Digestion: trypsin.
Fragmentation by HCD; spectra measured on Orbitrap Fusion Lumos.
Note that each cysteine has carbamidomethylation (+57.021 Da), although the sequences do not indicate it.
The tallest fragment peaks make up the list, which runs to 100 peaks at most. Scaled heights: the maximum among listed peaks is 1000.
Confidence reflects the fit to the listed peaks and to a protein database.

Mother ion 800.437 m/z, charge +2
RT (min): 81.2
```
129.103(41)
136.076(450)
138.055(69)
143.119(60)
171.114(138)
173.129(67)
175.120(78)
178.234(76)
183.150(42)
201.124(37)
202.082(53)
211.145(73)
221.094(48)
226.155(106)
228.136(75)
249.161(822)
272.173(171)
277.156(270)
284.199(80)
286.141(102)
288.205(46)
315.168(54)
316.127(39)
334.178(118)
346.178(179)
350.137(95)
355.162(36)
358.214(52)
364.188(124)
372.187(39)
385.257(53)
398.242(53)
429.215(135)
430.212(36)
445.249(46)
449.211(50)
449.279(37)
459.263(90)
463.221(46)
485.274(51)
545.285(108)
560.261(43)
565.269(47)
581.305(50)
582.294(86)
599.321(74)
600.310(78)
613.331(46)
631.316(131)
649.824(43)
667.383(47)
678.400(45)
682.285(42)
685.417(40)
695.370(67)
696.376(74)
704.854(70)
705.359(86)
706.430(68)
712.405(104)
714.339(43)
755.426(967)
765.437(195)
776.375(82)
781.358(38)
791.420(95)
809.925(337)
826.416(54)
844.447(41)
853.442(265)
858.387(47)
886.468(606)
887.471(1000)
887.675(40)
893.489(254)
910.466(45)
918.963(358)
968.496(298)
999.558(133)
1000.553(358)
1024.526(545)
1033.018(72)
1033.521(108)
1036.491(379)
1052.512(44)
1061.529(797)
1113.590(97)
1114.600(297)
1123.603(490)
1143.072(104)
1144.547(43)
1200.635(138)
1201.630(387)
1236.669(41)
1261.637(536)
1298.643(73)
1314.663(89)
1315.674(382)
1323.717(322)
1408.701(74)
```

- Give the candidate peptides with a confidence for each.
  {"IYSIVMQSNYILR": "99%"}

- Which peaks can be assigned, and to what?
  136.076 imm Y; 175.120 y1; 249.161 a2; 277.156 b2; 288.205 y2; 346.178 b3-H2O; 364.188 b3; 459.263 b4-H2O; 678.400 y5; 765.437 y6; 791.420 p-H2O++; 893.489 y7; 1024.526 y8; 1123.603 y9; 1236.669 y10; 1323.717 y11
Probably co-isolated: VAINSNIMPICLPR (2+), giving 171.114 b2; 272.173 y2; 284.199 b3; 385.257 y3; 398.242 b4; 485.274 b5; 599.321 b6; 712.405 b7; 755.426 y6; 886.468 y7; 999.558 y8; 1113.590 y9; 1200.635 y10